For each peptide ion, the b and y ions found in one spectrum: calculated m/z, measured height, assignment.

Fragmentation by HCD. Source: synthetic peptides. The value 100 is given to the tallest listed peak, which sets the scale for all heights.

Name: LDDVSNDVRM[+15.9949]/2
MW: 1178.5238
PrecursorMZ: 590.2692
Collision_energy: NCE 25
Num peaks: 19
166.053 7 y1+
229.118 18 b2+
322.154 11 y2+
344.145 51 b3+
418.700 1 y7++
421.223 13 y3+
443.214 12 b4+
476.214 3 y8++
507.746 1 b9++
530.246 4 b5+
533.727 2 y9++
536.250 9 y4+
650.293 19 y5+
737.325 100 y6+
759.316 3 b7+
836.393 16 y7+
951.420 32 y8+
1014.485 5 b9+
1066.447 18 y9+

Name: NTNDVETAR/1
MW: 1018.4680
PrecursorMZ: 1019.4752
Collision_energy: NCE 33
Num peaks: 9
175.119 43 y1+
216.098 13 b2+
246.156 12 y2+
347.204 32 y3+
445.168 29 b4+
476.246 6 y4+
544.236 8 b5+
575.315 100 y5+
673.279 6 b6+

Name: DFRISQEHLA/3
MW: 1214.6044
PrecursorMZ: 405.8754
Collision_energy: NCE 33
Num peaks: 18
203.139 29 y2+
210.106 22 b3++
263.103 9 b2+
310.164 3 b5++
340.198 45 y3+
374.193 4 b6++
419.204 100 b3+
469.241 37 y4+
477.262 30 y8++
507.244 5 b8++
532.288 22 b4+
550.796 9 y9++
597.299 19 y5+
619.320 9 b5+
684.331 13 y6+
747.378 3 b6+
797.415 1 y7+
876.421 10 b7+

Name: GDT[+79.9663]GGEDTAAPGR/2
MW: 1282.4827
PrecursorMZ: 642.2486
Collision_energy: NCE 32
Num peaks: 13
173.056 3 b2+
175.119 7 y1+
232.140 4 y2+
329.193 100 y3+
354.070 5 b3+
400.230 38 y4+
471.267 31 y5+
572.315 34 y6+
687.342 44 y7+
816.385 26 y8+
873.406 27 y9+
884.267 1 b9+
930.428 27 y10+

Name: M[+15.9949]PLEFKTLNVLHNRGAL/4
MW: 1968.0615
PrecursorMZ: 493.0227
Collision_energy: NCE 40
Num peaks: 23
132.102 30 y1+
203.139 4 y2+
245.095 7 b2+
334.185 35 y6++
358.180 6 b3+
390.727 11 y7++
416.262 8 y4+
440.262 9 y8++
488.762 5 b8++
494.956 3 y13+++
497.283 16 y9++
530.305 53 y5+
553.825 10 y10++
604.349 19 y11++
608.016 2 y16+++
667.363 100 y6+
741.931 4 y13++
780.448 47 y7+
806.452 4 y14++
879.516 15 y8+
993.559 18 y9+
1106.643 4 y10+
1207.691 5 y11+

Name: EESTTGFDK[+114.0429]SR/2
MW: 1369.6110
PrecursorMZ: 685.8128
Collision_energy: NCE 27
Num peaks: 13
175.119 5 y1+
259.092 17 b2+
262.151 12 y2+
462.730 15 y7++
504.289 17 y3+
513.254 6 y8++
556.770 26 y9++
619.316 31 y4+
766.384 30 y5+
823.406 100 y6+
924.453 67 y7+
1025.501 23 y8+
1112.533 42 y9+

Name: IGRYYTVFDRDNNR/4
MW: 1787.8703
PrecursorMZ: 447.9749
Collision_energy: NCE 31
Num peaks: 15
175.119 7 y1+
327.214 2 b3+
337.670 12 y5++
395.184 6 y6++
403.205 6 y3+
468.718 49 y7++
490.277 2 b4+
518.252 27 y8++
540.262 5 y12+++
559.269 100 y13+++
568.776 18 y9++
650.307 3 y10++
653.341 5 b5+
731.839 3 y11++
754.388 5 b6+